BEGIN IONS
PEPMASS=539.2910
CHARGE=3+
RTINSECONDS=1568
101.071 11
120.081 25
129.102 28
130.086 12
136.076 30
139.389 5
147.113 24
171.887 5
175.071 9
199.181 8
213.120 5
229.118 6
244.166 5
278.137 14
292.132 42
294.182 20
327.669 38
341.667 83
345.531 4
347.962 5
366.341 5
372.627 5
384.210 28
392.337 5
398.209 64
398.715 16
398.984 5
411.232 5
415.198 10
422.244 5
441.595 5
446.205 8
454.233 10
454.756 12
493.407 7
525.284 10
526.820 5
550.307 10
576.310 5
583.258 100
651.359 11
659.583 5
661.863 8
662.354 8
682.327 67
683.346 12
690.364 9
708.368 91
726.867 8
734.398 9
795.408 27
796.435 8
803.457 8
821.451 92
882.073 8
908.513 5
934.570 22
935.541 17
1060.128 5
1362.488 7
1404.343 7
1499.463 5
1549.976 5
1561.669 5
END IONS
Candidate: DSSRHVILGTQQFK
Confidence: 99%
Formula: C70H114N22O22
Error: +2.1 ppm
Organism: Homo sapiens
Order not fixed by the main ion series: D1-R4, G9-Q11
Peak labels:
147.113  y1
294.182  y2
422.244  y3
708.368  y6
821.451  y7
411.232  y7++
446.205  b4
583.258  b5
292.132  b5++
682.327  b6
341.667  b6++
795.408  b7
398.209  b7++
454.756  b8++
129.102  y1-H2O
130.086  y1-NH3
690.364  y6-H2O
726.867  b13-NH3++
175.071  a2
101.071  Q immonium
120.081  F immonium

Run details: Biological source: Homo sapiens. Enzymatic digestion was performed using trypsin. The experiment used HCD for fragmentation.